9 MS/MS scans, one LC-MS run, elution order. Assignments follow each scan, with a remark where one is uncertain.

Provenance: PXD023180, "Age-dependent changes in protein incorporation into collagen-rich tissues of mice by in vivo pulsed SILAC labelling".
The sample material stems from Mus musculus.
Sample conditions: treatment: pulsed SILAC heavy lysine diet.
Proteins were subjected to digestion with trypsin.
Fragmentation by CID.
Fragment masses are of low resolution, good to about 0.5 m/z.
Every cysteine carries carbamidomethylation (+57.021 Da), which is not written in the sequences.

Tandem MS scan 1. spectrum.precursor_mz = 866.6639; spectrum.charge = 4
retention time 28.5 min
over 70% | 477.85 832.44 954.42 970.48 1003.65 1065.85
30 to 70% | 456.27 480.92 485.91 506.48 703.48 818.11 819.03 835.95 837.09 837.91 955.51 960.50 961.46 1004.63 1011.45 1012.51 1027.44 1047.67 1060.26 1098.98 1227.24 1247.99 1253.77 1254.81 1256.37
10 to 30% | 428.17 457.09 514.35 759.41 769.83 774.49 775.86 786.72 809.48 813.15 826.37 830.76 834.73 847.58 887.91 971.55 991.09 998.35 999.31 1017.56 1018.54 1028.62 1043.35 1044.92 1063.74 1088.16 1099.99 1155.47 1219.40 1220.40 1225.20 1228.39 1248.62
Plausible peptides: unknown

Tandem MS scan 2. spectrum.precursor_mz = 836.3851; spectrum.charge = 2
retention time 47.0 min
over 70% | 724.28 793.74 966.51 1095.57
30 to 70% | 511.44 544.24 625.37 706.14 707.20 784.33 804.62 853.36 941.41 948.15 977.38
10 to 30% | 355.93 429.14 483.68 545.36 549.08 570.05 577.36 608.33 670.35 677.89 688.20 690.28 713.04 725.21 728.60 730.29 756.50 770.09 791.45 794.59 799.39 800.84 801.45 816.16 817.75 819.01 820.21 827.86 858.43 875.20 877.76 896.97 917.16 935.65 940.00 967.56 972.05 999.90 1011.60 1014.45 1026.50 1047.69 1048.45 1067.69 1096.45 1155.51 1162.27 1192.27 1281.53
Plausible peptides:
1) MSGDWELEVNGTEAK[Label:13C(6)]	99%
Identified fragments: y9 2+ (483.68); y5 (511.44); a5 (549.08); b5 (577.36); y6-NH3 (608.33); y6 (625.37); b6-H2O (688.20); b6 (706.14); y7 (724.28); y7 isotope (725.21); y8 (853.36); b8 (948.15); y9 (966.51); y9 isotope (967.56); y10 (1095.57); y10 isotope (1096.45); y11 (1281.53)

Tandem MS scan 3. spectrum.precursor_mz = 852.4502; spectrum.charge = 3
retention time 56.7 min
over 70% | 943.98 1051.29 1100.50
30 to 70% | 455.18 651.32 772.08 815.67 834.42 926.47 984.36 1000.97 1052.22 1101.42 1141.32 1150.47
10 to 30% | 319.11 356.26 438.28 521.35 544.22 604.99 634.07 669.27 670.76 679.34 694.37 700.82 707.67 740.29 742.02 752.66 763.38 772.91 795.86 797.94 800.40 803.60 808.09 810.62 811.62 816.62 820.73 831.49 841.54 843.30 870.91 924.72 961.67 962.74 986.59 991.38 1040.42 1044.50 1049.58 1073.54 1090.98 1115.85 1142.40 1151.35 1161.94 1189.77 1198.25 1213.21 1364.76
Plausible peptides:
1) AGQVVTIWASGAGATHSPPTDLVWK[Label:13C(6)]	90%
Identified fragments: b4 (356.26); y3 (438.28); b5 (455.18); y16 3+ (544.22); b7-H2O (651.32); b7 (669.27); y12 2+ (679.34); y15 2+ (772.08); b17 2+ (797.94); y16 2+ (815.67); b9 (926.47); y18 2+ (943.98); y8 (961.67); y19 2+ (1000.97); y20 2+ (1051.29); y21 2+ (1100.50); b12 or y22-H2O 2+ (1141.32); y22 2+ (1150.47)

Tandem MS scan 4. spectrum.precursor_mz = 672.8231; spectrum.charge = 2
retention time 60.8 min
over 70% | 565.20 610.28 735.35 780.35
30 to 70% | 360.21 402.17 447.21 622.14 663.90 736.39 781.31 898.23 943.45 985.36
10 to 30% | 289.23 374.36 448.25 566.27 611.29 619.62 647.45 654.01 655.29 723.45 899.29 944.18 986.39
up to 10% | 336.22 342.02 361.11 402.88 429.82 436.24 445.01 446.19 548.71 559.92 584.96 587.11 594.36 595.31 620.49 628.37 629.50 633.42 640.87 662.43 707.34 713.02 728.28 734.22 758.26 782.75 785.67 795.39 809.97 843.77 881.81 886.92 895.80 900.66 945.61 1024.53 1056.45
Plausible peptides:
1) [Carbamyl]-MNLYGIYSGQR	90%
Identified fragments: b2 (289.23); y3 (360.21); y3 isotope (361.11); b3 (402.17); y4 (447.21); y4 isotope (448.25); b4 (565.20); b4 isotope (566.27); y5 (610.28); y5 isotope (611.29); b5 (622.14); precursor-H2O 2+ (663.90); a6 (707.34); y6 (723.45); b6 (735.35); b6 isotope (736.39); y7 (780.35); y7 isotope (781.31); y8 (943.45); b8 (985.36); b8 isotope (986.39); b9-H2O (1024.53); y9 (1056.45)

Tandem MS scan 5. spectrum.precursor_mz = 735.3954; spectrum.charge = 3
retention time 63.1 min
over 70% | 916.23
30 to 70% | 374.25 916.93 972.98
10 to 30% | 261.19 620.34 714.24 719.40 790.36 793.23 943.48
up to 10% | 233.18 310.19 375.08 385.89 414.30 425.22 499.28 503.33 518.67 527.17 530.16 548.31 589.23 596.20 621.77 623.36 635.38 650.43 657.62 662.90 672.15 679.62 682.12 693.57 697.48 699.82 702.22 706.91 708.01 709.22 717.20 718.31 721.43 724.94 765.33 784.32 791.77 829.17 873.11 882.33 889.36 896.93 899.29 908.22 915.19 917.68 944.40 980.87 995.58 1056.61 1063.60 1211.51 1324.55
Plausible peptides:
1) M[Oxidation]LISSEDVLHSWAVPSLGLK[Label:13C(6)]	90%
Identified fragments: a2 (233.18); b2 (261.19); b3 (374.25); b3 isotope (375.08); b5-H2O (530.16); b5 (548.31); y6 (620.34); y12 2+ (657.62); y13 2+ (706.91); y7 (719.40); y8 (790.36); b14 2+ (793.23); y15 2+ (829.17); y17 2+ (916.23); y18 2+ (972.98); y10 (1063.60)

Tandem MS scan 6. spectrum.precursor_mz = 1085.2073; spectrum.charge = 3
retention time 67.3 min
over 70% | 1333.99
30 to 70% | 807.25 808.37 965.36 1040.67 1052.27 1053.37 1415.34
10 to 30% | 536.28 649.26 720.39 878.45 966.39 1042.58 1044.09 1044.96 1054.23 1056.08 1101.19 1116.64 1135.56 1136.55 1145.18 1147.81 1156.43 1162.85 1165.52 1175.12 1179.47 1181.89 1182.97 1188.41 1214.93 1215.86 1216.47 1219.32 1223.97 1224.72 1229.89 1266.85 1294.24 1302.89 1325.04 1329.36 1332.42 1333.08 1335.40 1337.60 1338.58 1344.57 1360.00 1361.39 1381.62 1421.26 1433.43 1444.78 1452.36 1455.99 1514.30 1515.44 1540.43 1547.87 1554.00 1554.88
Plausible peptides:
1) LLVVYPWTQRYFDSFGDLSSASAIM[Oxidation]GNAK selected as M+1	70%
2) LLVVYPWTQ[Deamidated]RYFDSFGDLSSASAIM[Oxidation]GNAK	15%
A deamidated peptide is hard to tell from a heavier isotope of the unmodified one.
Identified fragments for the leading candidate: y5 (536.28); y6 (649.26); y7 (720.39); y8 (807.25); y9 (878.45); y10 (965.36); y10 isotope (966.39); b17 2+ (1044.96); y11 (1052.27); b18 2+ (1101.19); y12 (1165.52); b20 2+ (1188.41); b21 2+ (1223.97); b23 2+ (1302.89); y24 2+ (1333.08); y14 (1337.60); y14 isotope (1338.58); b26-H2O 2+ (1452.36); b28 2+ (1554.00)

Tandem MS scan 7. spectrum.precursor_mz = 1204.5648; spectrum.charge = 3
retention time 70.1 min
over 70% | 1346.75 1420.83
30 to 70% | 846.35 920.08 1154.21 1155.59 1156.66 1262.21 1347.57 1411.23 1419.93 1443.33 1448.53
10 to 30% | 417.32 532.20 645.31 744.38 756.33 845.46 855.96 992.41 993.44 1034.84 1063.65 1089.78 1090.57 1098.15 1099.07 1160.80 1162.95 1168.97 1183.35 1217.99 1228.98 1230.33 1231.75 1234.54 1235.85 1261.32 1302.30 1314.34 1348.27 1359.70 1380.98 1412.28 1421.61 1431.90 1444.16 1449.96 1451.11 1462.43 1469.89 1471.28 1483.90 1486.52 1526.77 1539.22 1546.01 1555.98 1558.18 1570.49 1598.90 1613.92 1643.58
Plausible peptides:
1) AGAEGSSNVFSM[Oxidation]FDQTQIQEFKEAFTVIDQNR selected as M+1	75%
2) AGAEGSSNVFSM[Oxidation]FDQTQ[Deamidated]IQEFKEAFTVIDQNR	5%
3) AGAEGSSNVFSM[Oxidation]FDQTQIQ[Deamidated]EFKEAFTVIDQNR	5%
Identified fragments for the leading candidate: y3 (417.32); y4 (532.20); y5 (645.31); y6 (744.38); y7 (845.46); y8 (992.41); y8 isotope (993.44); y9 or b20-H2O 2+ (1063.65); y18 2+ (1098.15); b12 (1154.21); y19 2+ (1155.59); y20 2+ (1228.98); y23 2+ (1419.93); b27 2+ (1483.90)

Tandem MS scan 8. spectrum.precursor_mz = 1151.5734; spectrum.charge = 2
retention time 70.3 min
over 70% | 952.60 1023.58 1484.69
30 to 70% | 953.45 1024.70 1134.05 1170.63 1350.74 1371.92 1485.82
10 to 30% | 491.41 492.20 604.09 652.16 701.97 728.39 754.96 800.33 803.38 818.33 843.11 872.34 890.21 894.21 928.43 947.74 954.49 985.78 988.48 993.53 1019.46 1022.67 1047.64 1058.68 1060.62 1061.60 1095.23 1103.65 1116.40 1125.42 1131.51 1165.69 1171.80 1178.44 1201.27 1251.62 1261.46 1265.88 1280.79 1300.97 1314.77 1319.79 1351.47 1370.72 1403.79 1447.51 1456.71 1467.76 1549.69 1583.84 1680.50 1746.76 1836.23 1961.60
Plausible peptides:
1) DM[Oxidation]DLIDVNEAFAPQFLSVQK[Label:13C(6)]	99%
Identified fragments: b7-H2O (800.33); b7 (818.33); y8 (952.60); y8 isotope (953.45); y9 (1023.58); y9 isotope (1024.70); y10 (1170.63); y10 isotope (1171.80); b11-H2O (1261.46); b12 (1350.74); y12 (1370.72); b13 (1447.51); y13-NH3 (1467.76); y13 (1484.69); y13 isotope (1485.82); y14 (1583.84)

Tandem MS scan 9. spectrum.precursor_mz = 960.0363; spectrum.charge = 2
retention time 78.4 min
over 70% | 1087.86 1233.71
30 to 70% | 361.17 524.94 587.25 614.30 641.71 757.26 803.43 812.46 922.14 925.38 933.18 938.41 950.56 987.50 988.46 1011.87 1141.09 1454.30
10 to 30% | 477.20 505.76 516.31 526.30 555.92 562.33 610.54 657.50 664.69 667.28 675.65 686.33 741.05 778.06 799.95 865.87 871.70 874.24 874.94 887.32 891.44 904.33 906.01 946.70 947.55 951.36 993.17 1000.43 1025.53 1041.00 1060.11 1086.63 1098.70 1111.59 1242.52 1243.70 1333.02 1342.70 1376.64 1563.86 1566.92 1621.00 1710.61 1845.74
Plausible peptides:
1) LEQDTVFVLANYILFK[Label:13C(6)]	75%
Identified fragments: y4 (526.30); b5 (587.25); b6 (686.33); y6 (803.43); precursor-H2O 2+ (950.56); y8 (987.50); y9 (1086.63); y10 (1233.71); b12-NH3 (1376.64)